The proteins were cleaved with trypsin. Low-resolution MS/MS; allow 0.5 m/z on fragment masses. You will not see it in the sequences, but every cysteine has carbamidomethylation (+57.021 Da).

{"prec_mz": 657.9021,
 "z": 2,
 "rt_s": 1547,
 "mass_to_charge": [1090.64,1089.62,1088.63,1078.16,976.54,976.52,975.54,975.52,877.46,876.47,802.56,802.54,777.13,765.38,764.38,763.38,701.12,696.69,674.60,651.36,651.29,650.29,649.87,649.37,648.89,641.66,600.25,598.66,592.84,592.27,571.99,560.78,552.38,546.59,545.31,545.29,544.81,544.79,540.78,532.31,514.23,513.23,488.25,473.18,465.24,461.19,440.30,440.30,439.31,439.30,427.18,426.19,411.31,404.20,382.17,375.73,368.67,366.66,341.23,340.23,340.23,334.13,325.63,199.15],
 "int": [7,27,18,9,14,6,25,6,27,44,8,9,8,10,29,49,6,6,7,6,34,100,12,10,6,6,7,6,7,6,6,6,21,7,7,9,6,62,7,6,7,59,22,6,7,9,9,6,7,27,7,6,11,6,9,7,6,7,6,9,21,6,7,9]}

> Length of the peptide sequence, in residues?
It contains 11 residues.

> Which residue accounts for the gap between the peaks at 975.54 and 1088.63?
The residue mass of leucine or isoleucine (L/I) is 113.08, which matches the gap of 113.09.

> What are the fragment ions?
426.19 [y3], 513.23 [y4], 650.29 [y5], 325.63 [y5²⁺], 763.38 [y6], 382.17 [y6²⁺], 876.47 [y7], 975.54 [y8], 488.25 [y8²⁺], 1088.63 [y9], 544.79 [y9²⁺], 340.23 [b3], 439.30 [b4], 552.38 [b5], 802.54 [b7], 199.15 [a2], 411.31 [a4], 648.89 [precursor-H2O²⁺], 649.87 [precursor-NH3²⁺], 514.23 [y4 isotope], 651.29 [y5 isotope], 764.38 [y6 isotope], 877.46 [y7 isotope], 976.52 [y8 isotope]

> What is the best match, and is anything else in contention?
IILVLIHSHNR, probability 99%

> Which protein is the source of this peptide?
Small ribosomal subunit protein uS14c (rps14, P11538), residues 14 to 24.

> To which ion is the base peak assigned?
Identity of m/z 650.29: y5 - the last 5 residues (HSHNR), charge 1+.

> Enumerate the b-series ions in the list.
b3, b4, b5 and b7.